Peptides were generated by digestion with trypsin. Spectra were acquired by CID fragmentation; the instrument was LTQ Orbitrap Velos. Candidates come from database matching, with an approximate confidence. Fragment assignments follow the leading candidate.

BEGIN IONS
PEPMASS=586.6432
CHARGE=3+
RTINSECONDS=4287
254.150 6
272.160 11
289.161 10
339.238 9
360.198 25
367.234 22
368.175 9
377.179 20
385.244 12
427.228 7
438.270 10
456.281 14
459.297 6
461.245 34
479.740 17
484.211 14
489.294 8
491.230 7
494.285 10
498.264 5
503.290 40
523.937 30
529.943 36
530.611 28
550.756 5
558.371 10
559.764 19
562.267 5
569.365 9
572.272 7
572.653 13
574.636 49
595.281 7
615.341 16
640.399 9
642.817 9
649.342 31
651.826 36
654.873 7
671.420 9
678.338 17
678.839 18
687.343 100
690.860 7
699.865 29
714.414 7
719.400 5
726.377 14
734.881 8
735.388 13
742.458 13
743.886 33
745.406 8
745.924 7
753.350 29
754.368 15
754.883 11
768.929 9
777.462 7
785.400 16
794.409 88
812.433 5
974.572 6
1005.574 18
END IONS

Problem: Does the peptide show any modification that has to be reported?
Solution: Yes. Modification entry: deamidation on Q12.

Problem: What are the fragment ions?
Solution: 289.161: y2, 360.198: y3, 461.245: y4, 753.350: y6, 377.179: y6^2+, 491.230: y8^2+, 559.764: y9^2+, 595.281: y10^2+, 651.826: y11^2+, 687.343: y12^2+, 743.886: y13^2+, 794.409: y14^2+, 529.943: y14^3+, 272.160: b3, 385.244: b4, 456.281: b5, 569.365: b6, 640.399: b7, 777.462: b8, 1005.574: b10, 503.290: b10^2+, 649.342: b12^2+, 699.865: b13^2+, 735.388: b14^2+, 572.272: y5-18, 368.175: y6-18^2+, 550.756: y9-18^2+, 642.817: y11-18^2+, 678.338: y12-18^2+, 734.881: y13-18^2+, 785.400: y14-18^2+, 254.150: b3-18, 367.234: b4-18, 438.270: b5-18, 494.285: b10-18^2+, 690.860: b13-18^2+, 726.377: b14-18^2+, 678.839: y12-18^2+ isotope

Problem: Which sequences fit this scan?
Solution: GITIAIAHVEYQ[Deamidated]TANR, probability 95%